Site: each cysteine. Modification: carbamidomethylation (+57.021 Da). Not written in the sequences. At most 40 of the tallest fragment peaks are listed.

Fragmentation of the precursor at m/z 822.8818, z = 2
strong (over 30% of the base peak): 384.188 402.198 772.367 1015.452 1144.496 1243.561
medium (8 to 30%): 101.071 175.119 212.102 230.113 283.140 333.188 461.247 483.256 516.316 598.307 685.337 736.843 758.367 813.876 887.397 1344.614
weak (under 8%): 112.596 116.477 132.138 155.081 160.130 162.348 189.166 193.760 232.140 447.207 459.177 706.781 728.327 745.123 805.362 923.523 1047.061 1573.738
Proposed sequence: ATQTVEQDSSHQTGR (very high, 99%)
PTMs: none; Elemental formula: C64H105N23O28; Taxon: Homo sapiens; Measured neutral mass: 1643.749 Da; Order taken from the database: A1-T2
Fragment matches: 101.071 = immonium Q | 155.081 = b2-H2O | 175.119 = y1 | 212.102 = internal-TQ-H2O | 230.113 = internal-TQ | 232.140 = y2 | 283.140 = b3-H2O | 333.188 = y3 | 384.188 = b4-H2O | 402.198 = b4 | 461.247 = y4 | 483.256 = b5-H2O | 598.307 = y5 | 685.337 = y6 | 728.327 = y13-NH3^2+ | 736.843 = y13^2+ | 758.367 = b7 | 772.367 = y7 | 813.876 = precursor-H2O^2+ | 887.397 = y8 | 1015.452 = y9 | 1144.496 = y10 | 1243.561 = y11 | 1344.614 = y12

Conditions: Organism of origin: Homo sapiens. Conditions of this sample: material: saliva; clinical group: healthy; fraction: 5. For these spectra the fragmentation method was HCD.